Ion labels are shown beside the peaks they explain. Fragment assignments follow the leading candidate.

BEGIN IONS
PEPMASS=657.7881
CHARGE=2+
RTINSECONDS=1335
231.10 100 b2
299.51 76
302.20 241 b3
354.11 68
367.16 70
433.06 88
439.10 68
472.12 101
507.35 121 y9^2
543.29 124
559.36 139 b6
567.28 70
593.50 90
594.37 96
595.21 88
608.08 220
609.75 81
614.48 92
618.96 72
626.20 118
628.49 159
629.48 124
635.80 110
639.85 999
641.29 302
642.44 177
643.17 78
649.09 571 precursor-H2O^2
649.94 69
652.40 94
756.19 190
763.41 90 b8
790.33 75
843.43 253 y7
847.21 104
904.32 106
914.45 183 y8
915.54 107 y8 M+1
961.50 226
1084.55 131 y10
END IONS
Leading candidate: TEAVASM[+15.9949]GTEM[+15.9949]R
How sure: almost certain, 99%
Alternative assignments: none in contention
Molecular formula: C50H87N15O22S2 | Error: +1.9 ppm | Bonds covered: 6 of 11 | Neutral mass: 1313.562 Da | Order not shown by the fragments: T1-E2, M7-G8, T9-R12

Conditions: The sample was prepared from Cutibacterium granulosum DSM 20700. The sample was digested using trypsin. Setup: Orbitrap Fusion Lumos, CID. Expect fragment mass errors of up to 0.5 m/z.